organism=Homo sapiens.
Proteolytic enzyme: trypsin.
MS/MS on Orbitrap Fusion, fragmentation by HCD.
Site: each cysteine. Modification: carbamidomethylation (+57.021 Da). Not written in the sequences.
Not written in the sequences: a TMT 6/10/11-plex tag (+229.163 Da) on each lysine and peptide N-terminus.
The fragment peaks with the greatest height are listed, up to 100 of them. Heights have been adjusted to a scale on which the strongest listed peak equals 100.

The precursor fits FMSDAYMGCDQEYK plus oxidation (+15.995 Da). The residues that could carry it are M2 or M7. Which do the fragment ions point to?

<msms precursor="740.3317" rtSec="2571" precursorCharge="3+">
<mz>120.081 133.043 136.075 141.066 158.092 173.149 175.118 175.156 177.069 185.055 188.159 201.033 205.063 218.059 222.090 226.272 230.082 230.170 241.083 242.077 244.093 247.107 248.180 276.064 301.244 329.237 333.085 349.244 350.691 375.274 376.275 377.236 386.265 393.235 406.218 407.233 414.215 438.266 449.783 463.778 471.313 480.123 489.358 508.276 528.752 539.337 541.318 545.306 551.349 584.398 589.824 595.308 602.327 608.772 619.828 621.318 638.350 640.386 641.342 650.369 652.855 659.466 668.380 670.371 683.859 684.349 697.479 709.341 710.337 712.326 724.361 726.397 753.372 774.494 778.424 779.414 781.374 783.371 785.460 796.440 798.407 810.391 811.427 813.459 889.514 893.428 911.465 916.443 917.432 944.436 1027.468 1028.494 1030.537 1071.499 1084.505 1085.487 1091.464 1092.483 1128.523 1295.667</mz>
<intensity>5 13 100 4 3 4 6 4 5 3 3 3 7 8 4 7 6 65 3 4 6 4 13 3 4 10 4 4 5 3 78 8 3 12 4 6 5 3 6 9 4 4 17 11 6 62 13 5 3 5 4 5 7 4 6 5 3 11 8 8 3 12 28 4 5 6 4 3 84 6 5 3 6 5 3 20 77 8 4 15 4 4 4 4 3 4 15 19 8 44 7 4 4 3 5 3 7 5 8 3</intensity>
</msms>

Answer: M7 (FMSDAYM[Oxidation]GCDQEYK). The fragment evidence, b(4) at 710.337, b(5) at 781.374 and b(6) at 944.436, agrees with M7 but not with M2.

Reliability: confident, 99%
Labelled peaks: 376.275: y(1), 539.337: y(2), 668.380: y(3), 796.440: y(4), 911.465: y(5), 1071.499: y(6), 1128.523: y(7), 377.236: b(1), 508.276: b(2), 595.308: b(3), 710.337: b(4), 781.374: b(5), 944.436: b(6), 1091.464: b(7), 650.369: y(3)-H2O, 778.424: y(4)-H2O, 779.414: y(4)-NH3, 1027.468: b(7)-CH4SO, 349.244: a(1), 916.443: a(6), 177.069: int(M[Oxidation]G-CO), 205.063: int(M[Oxidation]G), 218.059: int(GC), 244.093: int(DQ), 276.064: int(CD), 333.085: int(GCD), 480.123: int(M[Oxidation]GCD), 120.081: F immonium, 133.043: C(cam) immonium, 136.075: Y immonium, 230.170: whole tag